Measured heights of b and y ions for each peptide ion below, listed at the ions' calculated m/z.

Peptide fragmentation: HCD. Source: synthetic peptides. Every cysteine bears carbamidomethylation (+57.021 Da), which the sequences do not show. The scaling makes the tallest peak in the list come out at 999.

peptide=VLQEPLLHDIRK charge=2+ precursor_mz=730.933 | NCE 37
147.1128	38	y1
213.1598	227	b2
303.2139	62	y2
341.2183	214	b3
391.2376	69	y6(2+)
416.2980	692	y3
447.7796	23	y7(2+)
470.2609	56	b4
496.3060	203	y8(2+)
531.3250	148	y4
560.8273	24	y9(2+)
668.3839	283	y5
680.3978	12	b6
681.3986	37	y11(2+)
781.4679	196	y6
894.5519	77	y7
991.6047	999	y8
1045.5676	15	b9
1120.6473	239	y9
1248.7059	131	y10
1361.7899	21	y11

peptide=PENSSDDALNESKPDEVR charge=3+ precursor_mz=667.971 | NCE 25
175.1190	81	y1
227.1026	483	b2
274.1874	256	y2
308.1585	34	y5(2+)
341.1456	169	b3
403.2299	75	y3
415.7220	73	y7(2+)
428.1776	70	b4
480.2433	32	y8(2+)
537.2647	77	y9(2+)
615.3097	652	y5
629.3253	128	y11(2+)
630.2366	51	b6
686.8388	149	y12(2+)
743.4046	53	y6
744.3522	97	y13(2+)
745.2635	59	b7
787.8683	262	y14(2+)
800.3421	90	b15(2+)
816.3006	62	b8
830.4366	105	y7
831.3843	260	y15(2+)
864.8634	82	b16(2+)
888.4058	999	y16(2+)
929.3847	82	b9
952.9271	279	y17(2+)
1073.5222	44	y9

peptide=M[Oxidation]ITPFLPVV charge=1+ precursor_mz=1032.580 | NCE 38
217.1547	68	y2
261.1267	999	b2
314.2074	321	y3
362.1744	802	b3
427.2915	61	y4
606.2956	57	b5
671.4127	14	y6